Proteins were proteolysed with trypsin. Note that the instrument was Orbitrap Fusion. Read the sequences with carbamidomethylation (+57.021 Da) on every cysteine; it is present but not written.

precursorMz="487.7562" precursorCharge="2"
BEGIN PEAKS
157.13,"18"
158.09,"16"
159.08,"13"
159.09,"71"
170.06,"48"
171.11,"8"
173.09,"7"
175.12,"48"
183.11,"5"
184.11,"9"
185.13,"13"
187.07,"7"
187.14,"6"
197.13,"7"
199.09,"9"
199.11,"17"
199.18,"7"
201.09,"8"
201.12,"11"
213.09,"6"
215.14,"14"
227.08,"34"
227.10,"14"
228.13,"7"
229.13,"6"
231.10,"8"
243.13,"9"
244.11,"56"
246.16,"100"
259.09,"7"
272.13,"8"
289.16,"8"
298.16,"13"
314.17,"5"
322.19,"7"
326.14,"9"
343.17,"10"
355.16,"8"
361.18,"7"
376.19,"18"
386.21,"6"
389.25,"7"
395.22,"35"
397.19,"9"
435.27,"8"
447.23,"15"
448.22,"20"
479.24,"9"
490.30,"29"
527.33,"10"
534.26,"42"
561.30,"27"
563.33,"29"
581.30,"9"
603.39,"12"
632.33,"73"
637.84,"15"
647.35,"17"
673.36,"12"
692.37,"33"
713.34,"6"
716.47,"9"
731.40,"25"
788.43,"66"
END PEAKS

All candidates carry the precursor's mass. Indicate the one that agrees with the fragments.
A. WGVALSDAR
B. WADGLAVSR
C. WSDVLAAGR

Option A: WGVALSDAR. Matching the b and y ions to the spectrum gives 10 for A, 2 for B and 2 for C.

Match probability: 99%
Marked peaks: 175.12 = y1 +R, 246.16 = y2 +A, 361.18 = y3 +D, 448.22 = y4 +S, 561.30 = y5 +L, 632.33 = y6 +A, 731.40 = y7 +V, 788.43 = y8 +G, 244.11 = b2 +WG, 343.17 = b3 +V, 158.09 = y1-NH3, 229.13 = y2-NH3, 479.24 = parent-NH3²⁺, 157.13 = internal-AL-CO, 159.08 = internal-DA-CO, 171.11 = internal-VA, 183.11 = internal-LS-H2O, 185.13 = internal-AL, 187.07 = internal-DA, 201.12 = internal-LS, 228.13 = internal-GVA, 159.09 = imm. W